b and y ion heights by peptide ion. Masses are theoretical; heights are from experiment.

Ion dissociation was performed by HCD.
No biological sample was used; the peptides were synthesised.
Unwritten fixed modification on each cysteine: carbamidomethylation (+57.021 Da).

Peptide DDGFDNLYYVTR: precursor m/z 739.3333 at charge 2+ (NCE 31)
{175.119, 12} "y1"
{231.061, 29} "b2"
{276.167, 24} "y2"
{288.083, 39} "b3"
{375.235, 23} "y3"
{435.151, 8} "b4"
{538.298, 55} "y4"
{550.178, 5} "b5"
{664.221, 2} "b6"
{701.362, 100} "y5"
{777.305, 5} "b7"
{814.446, 32} "y6"
{928.489, 44} "y7"
{940.368, 1} "b8"
{1043.516, 78} "y8"
{1190.584, 9} "y9"
{1247.605, 11} "y10"

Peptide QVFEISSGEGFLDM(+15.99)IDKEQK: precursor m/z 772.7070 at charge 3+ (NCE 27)
{147.113, 12} "y1"
{228.134, 24} "b2"
{275.171, 8} "y2"
{375.203, 7} "b3"
{404.214, 4} "y3"
{504.245, 4} "b4"
{511.745, 4} "y8(2+)"
{532.309, 7} "y4"
{647.336, 10} "y5"
{670.332, 11} "y11(2+)"
{806.880, 22} "y14(2+)"
{850.396, 100} "y15(2+)"
{906.938, 47} "y16(2+)"
{907.455, 55} "y7"
{971.459, 22} "y17(2+)"
{1022.482, 6} "y8"
{1044.993, 68} "y18(2+)"
{1135.566, 4} "y9"
{1282.635, 5} "y10"

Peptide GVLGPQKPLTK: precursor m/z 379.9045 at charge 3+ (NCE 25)
{147.113, 9} "y1"
{157.097, 18} "b2"
{229.652, 1} "y4(2+)"
{248.160, 8} "y2"
{270.181, 2} "b3"
{293.700, 1} "y5(2+)"
{327.203, 1} "b4"
{357.729, 1} "y6(2+)"
{361.245, 1} "y3"
{389.235, 1} "b8(2+)"
{406.255, 73} "y7(2+)"
{434.766, 100} "y8(2+)"
{458.297, 17} "y4"
{491.308, 94} "y9(2+)"
{496.300, 1} "b10(2+)"
{540.842, 1} "y10(2+)"
{586.392, 10} "y5"
{680.409, 1} "b7"
{714.451, 6} "y6"
{811.504, 6} "y7"
{868.525, 5} "y8"

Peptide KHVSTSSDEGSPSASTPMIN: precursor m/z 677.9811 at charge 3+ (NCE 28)
{133.061, 100} "y1"
{246.145, 30} "y2"
{266.161, 2} "b2"
{365.230, 5} "b3"
{474.238, 12} "y4"
{486.225, 3} "b9(2+)"
{558.252, 8} "b11(2+)"
{650.294, 9} "b13(2+)"
{685.813, 9} "b14(2+)"
{727.373, 4} "b7"
{729.329, 7} "b15(2+)"
{779.853, 19} "b16(2+)"
{828.379, 12} "b17(2+)"
{893.899, 27} "b18(2+)"
{950.441, 13} "b19(2+)"
{971.443, 5} "b9"
{1115.496, 13} "b11"

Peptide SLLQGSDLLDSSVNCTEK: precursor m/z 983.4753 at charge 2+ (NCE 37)
{147.113, 17} "y1"
{201.123, 100} "b2"
{276.155, 13} "y2"
{314.207, 24} "b3"
{377.203, 26} "y3"
{442.266, 3} "b4"
{499.287, 4} "b5"
{537.234, 48} "y4"
{651.277, 77} "y5"
{701.346, 4} "b7"
{750.345, 23} "y6"
{837.377, 31} "y7"
{924.409, 48} "y8"
{1039.436, 58} "y9"
{1152.520, 38} "y10"
{1265.604, 15} "y11"
{1380.631, 8} "y12"
{1467.663, 6} "y13"
{1524.685, 25} "y14"

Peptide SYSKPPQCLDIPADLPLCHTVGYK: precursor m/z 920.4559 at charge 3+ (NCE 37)
{147.113, 19} "y1"
{251.103, 31} "b2"
{282.145, 4} "b5(2+)"
{310.176, 10} "y2"
{338.135, 10} "b3"
{367.198, 21} "y3"
{432.705, 4} "y7(2+)"
{466.266, 18} "y4"
{489.247, 5} "y8(2+)"
{537.774, 40} "y9(2+)"
{563.282, 12} "b5"
{567.314, 27} "y5"
{594.316, 10} "y10(2+)"
{704.373, 38} "y6"
{735.874, 9} "y13(2+)"
{788.394, 11} "b7"
{864.403, 41} "y7"
{948.424, 4} "b8"
{977.487, 26} "y8"
{1061.508, 7} "b9"
{1074.540, 100} "y9"
{1147.551, 4} "b20(2+)"
{1147.569, 4} "y20(2+)"
{1176.535, 44} "b10"
{1187.624, 25} "y10"
{1289.620, 15} "b11"
{1302.651, 11} "y11"
{1373.688, 6} "y12"
{1470.741, 41} "y13"
{1572.736, 3} "b14"

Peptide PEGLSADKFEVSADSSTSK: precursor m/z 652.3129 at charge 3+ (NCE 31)
{147.113, 13} "y1"
{227.103, 72} "b2"
{234.145, 17} "y2"
{284.124, 38} "b3"
{335.193, 11} "y3"
{391.680, 1} "y8(2+)"
{397.208, 24} "b4"
{399.703, 2} "b8(2+)"
{422.225, 9} "y4"
{441.214, 2} "y9(2+)"
{473.237, 10} "b9(2+)"
{484.240, 9} "b5"
{509.257, 31} "y5"
{537.759, 30} "b10(2+)"
{555.277, 6} "b6"
{579.270, 2} "y11(2+)"
{587.293, 12} "b11(2+)"
{624.284, 25} "y6"
{630.809, 6} "b12(2+)"
{643.317, 19} "y12(2+)"
{666.328, 3} "b13(2+)"
{670.304, 29} "b7"
{695.321, 33} "y7"
{700.831, 6} "y13(2+)"
{723.841, 7} "b14(2+)"
{736.349, 12} "y14(2+)"
{767.357, 2} "b15(2+)"
{779.865, 39} "y15(2+)"
{782.353, 100} "y8"
{798.399, 18} "b8"
{836.407, 9} "y16(2+)"
{864.918, 87} "y17(2+)"
{881.421, 53} "y9"
{929.439, 45} "y18(2+)"
{945.468, 3} "b9"
{1010.464, 37} "y10"
{1074.510, 8} "b10"
{1157.532, 28} "y11"
{1173.579, 3} "b11"
{1285.627, 2} "y12"
{1400.654, 3} "y13"
{1471.691, 2} "y14"

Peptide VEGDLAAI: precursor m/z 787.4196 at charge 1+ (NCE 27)
{132.102, 3} "y1"
{203.139, 11} "y2"
{229.118, 33} "b2"
{274.176, 5} "y3"
{286.140, 33} "b3"
{387.260, 8} "y4"
{401.167, 79} "b4"
{514.251, 39} "b5"
{559.309, 6} "y6"
{585.288, 100} "b6"
{656.325, 75} "b7"
{688.351, 2} "y7"